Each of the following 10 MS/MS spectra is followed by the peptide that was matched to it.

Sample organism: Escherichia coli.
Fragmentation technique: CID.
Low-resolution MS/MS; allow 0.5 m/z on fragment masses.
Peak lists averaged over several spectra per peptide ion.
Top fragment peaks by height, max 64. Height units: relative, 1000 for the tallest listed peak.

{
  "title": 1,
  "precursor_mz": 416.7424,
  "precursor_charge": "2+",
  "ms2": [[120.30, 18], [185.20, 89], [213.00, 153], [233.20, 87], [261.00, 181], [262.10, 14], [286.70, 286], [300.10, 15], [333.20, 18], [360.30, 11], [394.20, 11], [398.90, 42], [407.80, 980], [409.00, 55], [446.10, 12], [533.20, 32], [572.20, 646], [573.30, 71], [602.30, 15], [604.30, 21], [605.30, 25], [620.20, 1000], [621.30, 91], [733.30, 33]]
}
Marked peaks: 185.20 a2 | 213.00 b2 | 300.10 b3 | 407.80 precursor-H2O++ | 533.20 y5 | 620.20 y6 | 621.30 y6 isotope | 733.30 y7
Peptide: VLSSIADK
Confidence: 99%
Molecular formula: C36H65N9O13
Cleavages seen: 3 of 7
Order not fixed by the main ion series: S4-K8

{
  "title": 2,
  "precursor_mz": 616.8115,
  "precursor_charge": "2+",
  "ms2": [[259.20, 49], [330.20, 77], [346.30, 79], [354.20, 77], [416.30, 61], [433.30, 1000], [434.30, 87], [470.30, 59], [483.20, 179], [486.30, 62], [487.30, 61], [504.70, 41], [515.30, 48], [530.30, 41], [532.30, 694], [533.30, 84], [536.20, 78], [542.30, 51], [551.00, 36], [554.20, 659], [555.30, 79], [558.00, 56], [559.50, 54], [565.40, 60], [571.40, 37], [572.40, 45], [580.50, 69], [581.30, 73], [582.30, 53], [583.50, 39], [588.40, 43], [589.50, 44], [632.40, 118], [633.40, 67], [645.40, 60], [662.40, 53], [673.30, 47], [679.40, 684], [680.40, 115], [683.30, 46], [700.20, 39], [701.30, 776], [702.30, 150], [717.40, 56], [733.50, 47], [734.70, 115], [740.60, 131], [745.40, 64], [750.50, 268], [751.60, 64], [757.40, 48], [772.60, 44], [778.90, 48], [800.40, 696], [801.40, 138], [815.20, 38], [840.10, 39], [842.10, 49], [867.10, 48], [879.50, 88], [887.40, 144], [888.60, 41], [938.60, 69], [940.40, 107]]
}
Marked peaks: 346.30 y3 | 354.20 b3 | 416.30 y4-NH3 | 433.30 y4 | 434.30 y4 isotope | 483.20 b4 | 515.30 y5-NH3 | 532.30 y5 | 533.30 y5 isotope | 536.20 b5-H2O | 554.20 b5 | 555.30 b5 isotope | 662.40 y6-NH3 | 673.30 a6 | 679.40 y6 | 680.40 y6 isotope | 683.30 b6-H2O | 701.30 b6 | 702.30 b6 isotope | 733.50 y7-NH3 | 750.50 y7 | 751.60 y7 isotope | 800.40 b7 | 801.40 b7 isotope | 879.50 y8 | 887.40 b8 | 888.60 b8 isotope | 940.40 b9-H2O
Peptide: Q(-17.03)LEEAFVSAQK
Confidence: 99%
Molecular formula: C55H85N13O19
Cleavages seen: 6 of 10
Order not fixed by the main ion series: Q1-E3, A9-K11

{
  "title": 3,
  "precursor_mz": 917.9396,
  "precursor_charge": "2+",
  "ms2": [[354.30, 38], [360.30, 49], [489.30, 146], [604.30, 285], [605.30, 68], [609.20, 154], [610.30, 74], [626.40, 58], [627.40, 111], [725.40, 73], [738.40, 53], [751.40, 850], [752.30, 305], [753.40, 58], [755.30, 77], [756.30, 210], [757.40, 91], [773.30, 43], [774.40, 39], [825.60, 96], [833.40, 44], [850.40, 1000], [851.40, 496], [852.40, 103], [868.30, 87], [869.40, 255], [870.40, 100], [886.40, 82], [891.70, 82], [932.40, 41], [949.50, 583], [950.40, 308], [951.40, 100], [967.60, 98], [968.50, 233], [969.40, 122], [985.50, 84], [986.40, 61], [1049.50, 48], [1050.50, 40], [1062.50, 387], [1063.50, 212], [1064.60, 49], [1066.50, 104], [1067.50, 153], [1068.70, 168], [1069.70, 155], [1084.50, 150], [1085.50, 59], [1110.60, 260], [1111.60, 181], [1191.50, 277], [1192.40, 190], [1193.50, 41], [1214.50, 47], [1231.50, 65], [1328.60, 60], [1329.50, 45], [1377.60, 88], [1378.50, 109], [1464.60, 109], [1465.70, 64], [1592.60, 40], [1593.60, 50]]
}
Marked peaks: 354.30 b3-NH3 | 360.30 y3 | 489.30 y4 | 604.30 y5 | 605.30 y5 isotope | 626.40 b5-H2O | 627.40 b5-NH3 | 751.40 y6 | 752.30 y6 isotope | 755.30 b6-H2O | 756.30 b6-NH3 | 757.40 b6-NH3 isotope | 773.30 b6 | 833.40 y7-NH3 | 850.40 y7 | 851.40 y7 isotope | 868.30 b7-H2O | 869.40 b7-NH3 | 870.40 b7-NH3 isotope | 886.40 b7 | 932.40 y8-NH3 | 949.50 y8 | 950.40 y8 isotope | 967.60 b8-H2O | 968.50 b8-NH3 | 969.40 b8-NH3 isotope | 985.50 b8 | 986.40 b8 isotope | 1062.50 y9 | 1063.50 y9 isotope | 1066.50 b9-H2O | 1067.50 b9-NH3 | 1084.50 b9 | 1085.50 b9 isotope | 1191.50 y10 | 1192.40 y10 isotope | 1214.50 b10-NH3 | 1231.50 b10 | 1328.60 b11-H2O | 1377.60 y11 | 1464.60 y12 | 1465.70 y12 isotope | 1592.60 y13 | 1593.60 y13 isotope
Peptide: QNQSWEIVVFDEQGR
Confidence: 99%
Molecular formula: C80H119N23O27
Cleavages seen: 11 of 14
Order not fixed by the main ion series: Q1-N2, Q13-R15

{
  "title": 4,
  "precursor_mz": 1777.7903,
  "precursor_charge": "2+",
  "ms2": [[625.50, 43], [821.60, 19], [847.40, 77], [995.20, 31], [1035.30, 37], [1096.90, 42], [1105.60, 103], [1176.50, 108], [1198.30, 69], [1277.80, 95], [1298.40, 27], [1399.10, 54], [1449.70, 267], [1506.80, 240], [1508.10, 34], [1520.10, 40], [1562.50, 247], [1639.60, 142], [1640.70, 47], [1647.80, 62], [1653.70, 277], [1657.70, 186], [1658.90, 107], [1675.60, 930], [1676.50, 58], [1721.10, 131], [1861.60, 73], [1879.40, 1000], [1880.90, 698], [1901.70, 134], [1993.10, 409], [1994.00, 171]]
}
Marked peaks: 625.50 y5 | 1035.30 b10-NH3 | 1105.60 y9 | 1176.50 y10 | 1277.80 y11 | 1298.40 b12-H2O | 1449.70 y13 | 1506.80 y14 | 1562.50 b14 | 1639.60 y30++ | 1647.80 a15 | 1653.70 y15 | 1657.70 b15-H2O | 1675.60 b15 | 1676.50 b15 isotope | 1721.10 y31++ | 1879.40 y17 | 1901.70 b17 | 1993.10 y18 | 1994.00 y18 isotope
Peptide: NYGVVYDALGYTDMLPEFGGDTAYSDDFFVGR
Confidence: 90%
Molecular formula: C162H224N36O53S
Cleavages seen: 11 of 31
Order not fixed by the main ion series: G3-M14, P16-E17, G20-D21, Y24-D27, F28-R32

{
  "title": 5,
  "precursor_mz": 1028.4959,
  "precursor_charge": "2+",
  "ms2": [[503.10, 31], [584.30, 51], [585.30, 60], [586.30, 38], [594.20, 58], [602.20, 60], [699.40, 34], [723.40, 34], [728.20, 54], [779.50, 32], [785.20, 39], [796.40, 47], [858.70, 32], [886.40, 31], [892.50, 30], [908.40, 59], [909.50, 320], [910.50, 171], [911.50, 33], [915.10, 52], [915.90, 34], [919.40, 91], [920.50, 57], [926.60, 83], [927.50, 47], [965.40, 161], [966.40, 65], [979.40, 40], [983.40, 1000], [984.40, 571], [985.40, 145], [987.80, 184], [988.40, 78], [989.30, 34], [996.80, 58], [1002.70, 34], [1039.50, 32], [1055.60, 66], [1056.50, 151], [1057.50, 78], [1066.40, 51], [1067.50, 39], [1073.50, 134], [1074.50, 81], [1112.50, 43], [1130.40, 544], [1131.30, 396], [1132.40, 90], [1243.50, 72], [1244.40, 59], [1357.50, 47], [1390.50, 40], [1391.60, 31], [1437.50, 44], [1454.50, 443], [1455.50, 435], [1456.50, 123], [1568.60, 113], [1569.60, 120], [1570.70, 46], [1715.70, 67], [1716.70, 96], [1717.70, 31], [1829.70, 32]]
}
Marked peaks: 584.30 b5-H2O | 585.30 b5-NH3 | 594.20 y5 | 602.20 b5 | 699.40 b6 | 796.40 b7-NH3 | 886.40 y7 | 908.40 b8-H2O | 909.50 b8-NH3 | 910.50 b8-NH3 isotope | 915.10 y15++ | 926.60 b8 | 927.50 b8 isotope | 965.40 y8-H2O | 983.40 y8 | 984.40 y8 isotope | 1055.60 b9-H2O | 1056.50 b9-NH3 | 1057.50 b9-NH3 isotope | 1073.50 b9 | 1074.50 b9 isotope | 1112.50 y9-H2O | 1130.40 y9 | 1131.30 y9 isotope | 1243.50 y10 | 1244.40 y10 isotope | 1357.50 y11 | 1437.50 y12-NH3 | 1454.50 y12 | 1455.50 y12 isotope | 1568.60 y13 | 1569.60 y13 isotope | 1715.70 y14
Peptide: QVIFNPNLFPYENM(+15.99)EGK
Confidence: 99%
Molecular formula: C94H138N22O28S
Cleavages seen: 10 of 16
Order not fixed by the main ion series: Q1-V2, Y11-E12, N13-K17

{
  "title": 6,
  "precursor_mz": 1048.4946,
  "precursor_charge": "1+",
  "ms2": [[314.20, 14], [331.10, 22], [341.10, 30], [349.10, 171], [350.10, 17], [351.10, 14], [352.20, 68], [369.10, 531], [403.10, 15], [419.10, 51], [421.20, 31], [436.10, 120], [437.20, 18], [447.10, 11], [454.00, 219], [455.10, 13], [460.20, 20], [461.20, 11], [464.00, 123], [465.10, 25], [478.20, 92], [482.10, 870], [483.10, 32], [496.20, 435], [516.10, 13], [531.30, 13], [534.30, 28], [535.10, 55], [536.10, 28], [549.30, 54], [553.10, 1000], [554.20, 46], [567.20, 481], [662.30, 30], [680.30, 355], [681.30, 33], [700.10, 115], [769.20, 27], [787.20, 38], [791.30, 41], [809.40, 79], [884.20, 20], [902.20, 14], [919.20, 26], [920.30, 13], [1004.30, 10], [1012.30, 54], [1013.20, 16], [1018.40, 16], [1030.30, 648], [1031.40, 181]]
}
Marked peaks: 341.10 a3 | 349.10 y3 | 350.10 y3 isotope | 369.10 b3 | 464.00 b4-H2O | 465.10 b4-H2O isotope | 478.20 y4-H2O | 482.10 b4 | 483.10 b4 isotope | 496.20 y4 | 553.10 b5 | 554.20 b5 isotope | 567.20 y5 | 680.30 y6 | 681.30 y6 isotope | 1030.30 precursor-H2O
Peptide: Q(-17.03)QEIAFSDK
Confidence: 99%
Molecular formula: C46H69N11O17
Cleavages seen: 4 of 8
Order not fixed by the main ion series: Q1-E3, S7-K9

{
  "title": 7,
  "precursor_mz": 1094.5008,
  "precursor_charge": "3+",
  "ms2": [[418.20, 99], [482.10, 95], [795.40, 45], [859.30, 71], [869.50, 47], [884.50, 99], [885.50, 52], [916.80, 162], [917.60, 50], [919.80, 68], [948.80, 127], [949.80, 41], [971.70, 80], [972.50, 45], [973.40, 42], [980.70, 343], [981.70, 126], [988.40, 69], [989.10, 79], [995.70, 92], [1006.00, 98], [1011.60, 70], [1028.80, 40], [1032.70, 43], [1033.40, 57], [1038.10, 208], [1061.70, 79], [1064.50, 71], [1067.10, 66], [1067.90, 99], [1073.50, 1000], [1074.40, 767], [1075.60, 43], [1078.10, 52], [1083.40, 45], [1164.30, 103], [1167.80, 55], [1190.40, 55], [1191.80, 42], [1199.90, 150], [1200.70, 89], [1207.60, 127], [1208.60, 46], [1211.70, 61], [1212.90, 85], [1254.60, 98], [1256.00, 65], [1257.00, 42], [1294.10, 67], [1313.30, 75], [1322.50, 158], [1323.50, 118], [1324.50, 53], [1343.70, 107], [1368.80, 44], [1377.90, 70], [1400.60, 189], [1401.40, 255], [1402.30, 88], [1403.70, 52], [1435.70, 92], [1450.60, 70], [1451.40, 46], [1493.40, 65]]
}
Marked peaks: 482.10 y3 | 884.50 b8 | 885.50 b8 isotope | 916.80 y14++ | 980.70 y15++ | 988.40 y7 | 1006.00 b18-NH3++ or b18-H2O++ | 1038.10 y16++ | 1164.30 y18++ | 1199.90 y19++ | 1207.60 b11 | 1208.60 b11 isotope | 1254.60 y9 | 1256.00 y20++ | 1313.30 y21++ | 1322.50 b12 | 1323.50 b12 isotope | 1377.90 y22++ | 1400.60 b24++ | 1401.40 y10 | 1402.30 y10 isotope | 1450.60 b13 | 1451.40 b13 isotope
Peptide: VSILDENIAHDDKPGLYFHEEYVDM(+15.99)C(+57.02)R
Confidence: 99%
Molecular formula: C143H213N37O48S2
Cleavages seen: 12 of 26
Order not fixed by the main ion series: V1-D5, H10-D11, P14-Y17, H19-E20, E21-D24, M25-R27

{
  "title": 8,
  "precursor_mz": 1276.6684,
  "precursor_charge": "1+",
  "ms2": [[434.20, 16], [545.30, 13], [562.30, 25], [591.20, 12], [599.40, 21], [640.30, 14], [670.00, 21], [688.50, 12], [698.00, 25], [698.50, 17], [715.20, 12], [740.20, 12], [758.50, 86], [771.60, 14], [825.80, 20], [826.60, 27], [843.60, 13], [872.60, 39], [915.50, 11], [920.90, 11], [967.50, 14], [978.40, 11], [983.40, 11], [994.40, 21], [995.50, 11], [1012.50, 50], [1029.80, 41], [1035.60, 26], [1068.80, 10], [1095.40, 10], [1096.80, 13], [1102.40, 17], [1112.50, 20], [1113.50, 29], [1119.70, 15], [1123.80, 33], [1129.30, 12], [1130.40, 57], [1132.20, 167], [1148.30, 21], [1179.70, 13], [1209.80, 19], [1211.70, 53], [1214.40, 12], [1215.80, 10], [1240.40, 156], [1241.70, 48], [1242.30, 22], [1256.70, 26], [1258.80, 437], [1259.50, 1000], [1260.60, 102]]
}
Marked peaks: 758.50 y6 | 872.60 y7 | 1035.60 y8 | 1258.80 precursor-H2O
Peptide: QLYNPVQWTK
Confidence: 99%
Molecular formula: C60H89N15O16
Cleavages seen: 3 of 9
Order not fixed by the main ion series: Q1-L2, P5-K10

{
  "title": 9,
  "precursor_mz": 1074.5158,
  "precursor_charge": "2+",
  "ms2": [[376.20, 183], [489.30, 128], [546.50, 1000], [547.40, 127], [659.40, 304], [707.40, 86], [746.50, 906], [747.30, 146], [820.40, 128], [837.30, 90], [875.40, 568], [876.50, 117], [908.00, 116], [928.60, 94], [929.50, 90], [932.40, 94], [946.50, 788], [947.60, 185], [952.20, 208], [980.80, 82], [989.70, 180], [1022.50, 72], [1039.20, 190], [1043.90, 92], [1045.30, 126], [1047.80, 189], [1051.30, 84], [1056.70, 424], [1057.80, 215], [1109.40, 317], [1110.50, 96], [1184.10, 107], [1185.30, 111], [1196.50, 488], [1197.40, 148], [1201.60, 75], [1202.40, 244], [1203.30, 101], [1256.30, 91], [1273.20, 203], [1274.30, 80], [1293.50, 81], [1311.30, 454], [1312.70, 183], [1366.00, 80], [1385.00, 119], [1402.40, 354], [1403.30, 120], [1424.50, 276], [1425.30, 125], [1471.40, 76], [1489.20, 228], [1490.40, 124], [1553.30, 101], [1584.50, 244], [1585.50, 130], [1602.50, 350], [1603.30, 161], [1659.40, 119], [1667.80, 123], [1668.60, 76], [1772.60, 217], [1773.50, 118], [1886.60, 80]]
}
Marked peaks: 376.20 y3 | 489.30 y4 | 659.40 y6 | 746.50 y7 | 820.40 b7-NH3 | 837.30 b7 | 875.40 y8 | 876.50 y8 isotope | 908.00 y16++ | 946.50 y9 | 947.60 y9 isotope | 952.20 b8 | 1022.50 b9-NH3 | 1039.20 b9 | 1109.40 y10 | 1110.50 y10 isotope | 1185.30 b10-NH3 | 1196.50 y11 | 1197.40 y11 isotope | 1202.40 b10 | 1203.30 b10 isotope | 1256.30 b11-NH3 | 1273.20 b11 | 1274.30 b11 isotope | 1293.50 y12-H2O | 1311.30 y12 | 1402.40 b12 | 1403.30 b12 isotope | 1424.50 y13 | 1425.30 y13 isotope | 1471.40 b13-H2O | 1584.50 b14-H2O | 1602.50 b14 | 1603.30 b14 isotope | 1659.40 b15 | 1667.80 y15 | 1772.60 b16 | 1773.50 b16 isotope | 1886.60 b17
Peptide: VAYFNELDSYAESLGLNSR
Confidence: 99%
Molecular formula: C95H142N24O33
Cleavages seen: 14 of 18
Order not fixed by the main ion series: V1-Y3, N5-E6, S18-R19

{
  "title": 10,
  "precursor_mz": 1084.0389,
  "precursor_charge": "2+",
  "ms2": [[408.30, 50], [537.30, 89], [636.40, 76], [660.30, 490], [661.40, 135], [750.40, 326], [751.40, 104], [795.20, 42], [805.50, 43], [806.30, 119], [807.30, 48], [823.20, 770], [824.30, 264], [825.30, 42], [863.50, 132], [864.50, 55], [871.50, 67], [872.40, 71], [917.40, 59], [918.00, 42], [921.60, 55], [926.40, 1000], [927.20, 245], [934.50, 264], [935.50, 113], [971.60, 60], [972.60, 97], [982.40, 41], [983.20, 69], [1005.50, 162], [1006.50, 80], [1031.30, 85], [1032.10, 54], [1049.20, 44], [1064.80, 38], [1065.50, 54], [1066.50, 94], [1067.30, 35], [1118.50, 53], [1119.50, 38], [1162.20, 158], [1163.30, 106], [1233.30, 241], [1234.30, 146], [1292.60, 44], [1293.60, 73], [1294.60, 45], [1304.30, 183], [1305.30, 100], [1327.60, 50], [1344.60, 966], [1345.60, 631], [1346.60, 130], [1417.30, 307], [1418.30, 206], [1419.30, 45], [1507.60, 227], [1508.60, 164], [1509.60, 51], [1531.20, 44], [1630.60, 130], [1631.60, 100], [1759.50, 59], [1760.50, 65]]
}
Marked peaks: 408.30 y3 | 537.30 y4 | 636.40 y5 | 660.30 b6 | 661.40 b6 isotope | 750.40 y6 | 751.40 y6 isotope | 795.20 a7 | 806.30 b7-NH3 | 807.30 b7-NH3 isotope | 823.20 b7 | 824.30 b7 isotope | 863.50 y7 | 864.50 y7 isotope | 917.40 y8-NH3 | 921.60 y16++ | 934.50 y8 | 935.50 y8 isotope | 1005.50 y9 | 1006.50 y9 isotope | 1031.30 b9-H2O | 1049.20 b9 | 1118.50 y10 | 1119.50 y10 isotope | 1162.20 b10 | 1163.30 b10 isotope | 1233.30 b11 | 1234.30 b11 isotope | 1304.30 b12 | 1305.30 b12 isotope | 1327.60 y12-NH3 | 1344.60 y12 | 1345.60 y12 isotope | 1417.30 b13 | 1418.30 b13 isotope | 1507.60 y13 | 1508.60 y13 isotope | 1630.60 b15 | 1631.60 b15 isotope
Peptide: Q(-17.03)ITGNYYPELAALNVENFK
Confidence: 99%
Molecular formula: C100H147N23O31
Cleavages seen: 11 of 18
Order not fixed by the main ion series: Q1-T3, G4-Y6, P8-E9, N17-K19